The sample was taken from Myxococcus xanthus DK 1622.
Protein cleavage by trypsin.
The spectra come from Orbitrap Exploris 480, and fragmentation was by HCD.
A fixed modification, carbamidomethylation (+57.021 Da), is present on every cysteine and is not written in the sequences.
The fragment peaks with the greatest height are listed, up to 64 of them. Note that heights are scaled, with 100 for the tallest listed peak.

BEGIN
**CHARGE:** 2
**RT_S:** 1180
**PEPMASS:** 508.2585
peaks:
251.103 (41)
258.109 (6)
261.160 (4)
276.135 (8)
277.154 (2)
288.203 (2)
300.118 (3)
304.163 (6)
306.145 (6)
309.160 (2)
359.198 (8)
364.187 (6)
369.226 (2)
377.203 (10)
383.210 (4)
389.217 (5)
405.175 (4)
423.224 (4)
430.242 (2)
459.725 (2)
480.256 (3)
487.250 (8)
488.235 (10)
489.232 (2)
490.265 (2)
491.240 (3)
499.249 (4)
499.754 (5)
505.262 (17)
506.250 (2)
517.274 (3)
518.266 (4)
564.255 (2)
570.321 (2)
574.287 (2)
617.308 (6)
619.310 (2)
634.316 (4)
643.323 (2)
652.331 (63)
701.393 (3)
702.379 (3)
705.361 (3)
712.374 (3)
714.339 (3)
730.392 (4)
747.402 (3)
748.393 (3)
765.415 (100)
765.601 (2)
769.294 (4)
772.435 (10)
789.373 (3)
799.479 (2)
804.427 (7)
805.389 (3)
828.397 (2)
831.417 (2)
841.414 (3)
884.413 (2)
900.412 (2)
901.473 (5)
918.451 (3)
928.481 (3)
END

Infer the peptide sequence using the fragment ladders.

A neutral mass of 1014.502 Da follows from the precursor at m/z 508.2585 with charge 2+.

y series, read from the C-terminus, beginning at water plus a proton (19.018):
y(n) 377.203: +358.185 = a gap, not read here
y(n) 505.262: +128.059 = Q
y(n) 652.331: +147.069 = F
y(n) 765.415: +113.084 = L/I
y(n) 928.481: +163.066 = Y
Last y -> MH+ (whole peptide): 87.03 = S

The b series goes from the N-terminus, and its starting value is a proton (1.007):
b2 251.103: +250.096 = perhaps S + Y (order unknown)
b3 364.187: +113.084 = L/I

The steps fix SYLFQ<gap 358.185>, where a mass stands for residues that they leave open. Each L may be isoleucine.

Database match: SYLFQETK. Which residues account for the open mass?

ETK accounts for the 358.185 gap (calc. 358.185).
Whole peptide: calculated 1014.502 Da, measured 1014.502.

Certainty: 99%
Peak annotations: 377.203 (y3+), 505.262 (y4+), 652.331 (y5+), 765.415 (y6+), 383.210 (y6++), 928.481 (y7+), 251.103 (b2+), 364.187 (b3+), 487.250 (y4-H2O+), 488.235 (y4-NH3+), 634.316 (y5-H2O+), 747.402 (y6-H2O+), 748.393 (y6-NH3+), 499.249 (precursor-H2O++), 258.109 (internal QE), 261.160 (internal LF), 276.135 (internal FQ), 277.154 (internal YL), 389.217 (internal LFQ), 405.175 (internal FQE)